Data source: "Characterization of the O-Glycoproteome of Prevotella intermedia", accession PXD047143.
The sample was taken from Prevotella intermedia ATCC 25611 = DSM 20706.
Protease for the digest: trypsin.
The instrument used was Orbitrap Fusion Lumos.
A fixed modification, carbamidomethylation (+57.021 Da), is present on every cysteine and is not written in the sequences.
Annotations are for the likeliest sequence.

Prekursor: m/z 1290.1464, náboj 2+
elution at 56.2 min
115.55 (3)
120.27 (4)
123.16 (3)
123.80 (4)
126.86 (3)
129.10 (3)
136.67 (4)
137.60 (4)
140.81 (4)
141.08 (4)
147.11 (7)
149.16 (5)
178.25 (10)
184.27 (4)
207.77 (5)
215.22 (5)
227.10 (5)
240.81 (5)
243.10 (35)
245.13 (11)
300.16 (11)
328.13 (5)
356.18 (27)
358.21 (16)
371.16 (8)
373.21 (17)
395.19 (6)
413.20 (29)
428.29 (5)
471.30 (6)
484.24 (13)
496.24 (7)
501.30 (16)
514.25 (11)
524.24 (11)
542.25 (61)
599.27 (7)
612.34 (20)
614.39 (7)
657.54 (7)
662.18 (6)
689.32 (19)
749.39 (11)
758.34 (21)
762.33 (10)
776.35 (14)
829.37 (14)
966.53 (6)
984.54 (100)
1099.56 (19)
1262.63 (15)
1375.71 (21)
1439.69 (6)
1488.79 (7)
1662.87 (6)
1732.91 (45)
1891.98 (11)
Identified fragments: 147.11 (y1) | 373.21 (y3) | 501.30 (y4) | 614.39 (y5) | 984.54 (y9) | 1099.56 (y10) | 1262.63 (y11) | 1375.71 (y12) | 1488.79 (y13) | 1732.91 (y15) | 243.10 (b2) | 356.18 (b3) | 413.20 (b4) | 542.25 (b5) | 689.32 (b6) | 776.35 (b7) | 129.10 (y1-H2O) | 966.53 (y9-H2O) | 395.19 (b4-H2O) | 524.24 (b5-H2O) | 758.34 (b7-H2O) | 829.37 (b8-H2O) | 514.25 (a5) | 227.10 (int PE) | 245.13 (int PF) | 300.16 (int IGE) | 358.21 (int PFI) | 371.16 (int PSGE) | 471.30 (int PFIL) | 484.24 (int PSGEI) | 612.34 (int PSGEIK) | 749.39 (int PFILYD)
Proposed peptide: [+26.0157]-TDIGEFSAPFILYDPSGEIKPEK
Probability correct: 90%
Runners-up: none found
Mods: an acetaldehyde adduct on the N-terminus
Calculated monoisotopic mass: 2578.2843 Da
Error: -2.3 ppm
Matched intensity: 82%
Measured neutral mass: 2578.278 Da
Order not fixed by the main ion series: T1-D2, P9-F10, P15-E18, P21-E22